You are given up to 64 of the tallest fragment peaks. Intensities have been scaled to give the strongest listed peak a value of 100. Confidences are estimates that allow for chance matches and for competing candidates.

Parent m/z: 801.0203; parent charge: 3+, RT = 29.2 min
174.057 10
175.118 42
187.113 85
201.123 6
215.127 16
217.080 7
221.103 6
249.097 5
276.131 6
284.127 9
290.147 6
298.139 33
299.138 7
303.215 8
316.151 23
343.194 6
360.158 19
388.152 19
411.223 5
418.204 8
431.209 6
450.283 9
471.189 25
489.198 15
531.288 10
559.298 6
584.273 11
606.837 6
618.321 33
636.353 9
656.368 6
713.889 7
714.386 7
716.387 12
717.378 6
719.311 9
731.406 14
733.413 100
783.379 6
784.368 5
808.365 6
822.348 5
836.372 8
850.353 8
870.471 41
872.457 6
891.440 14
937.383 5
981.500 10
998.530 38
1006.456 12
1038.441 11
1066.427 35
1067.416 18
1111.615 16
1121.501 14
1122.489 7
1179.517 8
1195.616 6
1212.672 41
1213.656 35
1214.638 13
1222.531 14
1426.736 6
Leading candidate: DDFRGQMSEITDDC(cam)LSLQDR
Confidence in the match: 99%
Modified residues: carbamidomethylation on C14
Precursor error: +2.9 ppm
Intensity explained: 26%
Backbone bonds with an ion: 14 of 19
Protein's organism: Mus musculus
Measured neutral mass: 2400.039 Da
Stretches of unproven order: D1-Q6
Fragment ions:
174.057 10 unknown
175.118 42 y1
187.113 85 unknown
201.123 6 unknown
215.127 16 unknown
217.080 7 unknown
221.103 6 unknown
249.097 5 unknown
276.131 6 unknown
284.127 9 unknown
290.147 6 y2
298.139 33 unknown
299.138 7 unknown
303.215 8 unknown
316.151 23 unknown
343.194 6 unknown
360.158 19 b6(2+)
388.152 19 unknown
411.223 5 unknown
418.204 8 y3
431.209 6 unknown
450.283 9 unknown
471.189 25 unknown
489.198 15 unknown
531.288 10 y4
559.298 6 unknown
584.273 11 unknown
606.837 6 unknown
618.321 33 y5
636.353 9 unknown
656.368 6 unknown
713.889 7 unknown
714.386 7 y6-17
716.387 12 unknown
717.378 6 unknown
719.311 9 b6
731.406 14 y6
733.413 100 unknown
783.379 6 unknown
784.368 5 unknown
808.365 6 unknown
822.348 5 unknown
836.372 8 unknown
850.353 8 b7
870.471 41 unknown
872.457 6 unknown
891.440 14 y7
937.383 5 b8
981.500 10 unknown
998.530 38 unknown
1006.456 12 y8
1038.441 11 unknown
1066.427 35 b9
1067.416 18 unknown
1111.615 16 unknown
1121.501 14 y9
1122.489 7 unknown
1179.517 8 b10
1195.616 6 unknown
1212.672 41 unknown
1213.656 35 unknown
1214.638 13 unknown
1222.531 14 y10
1426.736 6 unknown

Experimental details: The sample originates from Mus musculus. Proteolytic enzyme: trypsin. Data acquired on LTQ Orbitrap Velos.